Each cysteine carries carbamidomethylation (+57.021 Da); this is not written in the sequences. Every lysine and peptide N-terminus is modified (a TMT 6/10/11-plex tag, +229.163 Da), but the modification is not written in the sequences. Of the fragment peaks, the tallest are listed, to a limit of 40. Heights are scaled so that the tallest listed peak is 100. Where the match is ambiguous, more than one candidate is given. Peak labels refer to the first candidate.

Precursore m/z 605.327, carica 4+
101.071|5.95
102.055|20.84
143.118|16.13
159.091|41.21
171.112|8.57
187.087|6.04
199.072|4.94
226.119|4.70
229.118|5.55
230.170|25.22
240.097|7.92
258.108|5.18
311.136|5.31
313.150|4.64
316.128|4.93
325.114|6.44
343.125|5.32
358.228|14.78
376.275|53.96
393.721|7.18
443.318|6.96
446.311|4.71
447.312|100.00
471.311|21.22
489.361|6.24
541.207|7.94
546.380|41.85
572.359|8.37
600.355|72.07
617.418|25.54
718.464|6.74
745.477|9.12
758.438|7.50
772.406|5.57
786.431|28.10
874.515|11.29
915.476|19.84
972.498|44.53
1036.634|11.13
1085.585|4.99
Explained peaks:
447.312  y2
600.355  b4
376.275  y1
972.498  b7
546.380  y3
159.091  immonium W
786.431  b5
617.418  y4
230.170  intact tag
471.311  b3
102.055  immonium E
915.476  b6
143.118  internal GI-CO
358.228  b2
874.515  y6
745.477  y5
171.112  internal GI
572.359  a4
240.097  internal EQ-H2O
758.438  a5
443.318  a3
101.071  immonium Q
229.118  internal VE
258.108  internal EQ
1085.585  b8
316.128  internal EW
Interpretation: GAIEWEGIESGSVEQAVAK
Probability: 99%
Elemental formula: C101[13C]8H174N24[15N]2O35 | Bonds covered: 13 of 18 | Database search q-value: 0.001 | Precursor neutral mass: 2417.279 Da | Order taken from the database: G1-A2, E9-V13

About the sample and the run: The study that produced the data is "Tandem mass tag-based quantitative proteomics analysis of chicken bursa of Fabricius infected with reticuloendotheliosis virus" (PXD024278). Sample: Gallus gallus. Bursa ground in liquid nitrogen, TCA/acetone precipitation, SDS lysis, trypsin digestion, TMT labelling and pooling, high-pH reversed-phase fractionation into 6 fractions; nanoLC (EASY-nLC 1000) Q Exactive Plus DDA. Proteolytic enzyme: trypsin. Precursors were fragmented using HCD; instrument: Q Exactive Plus.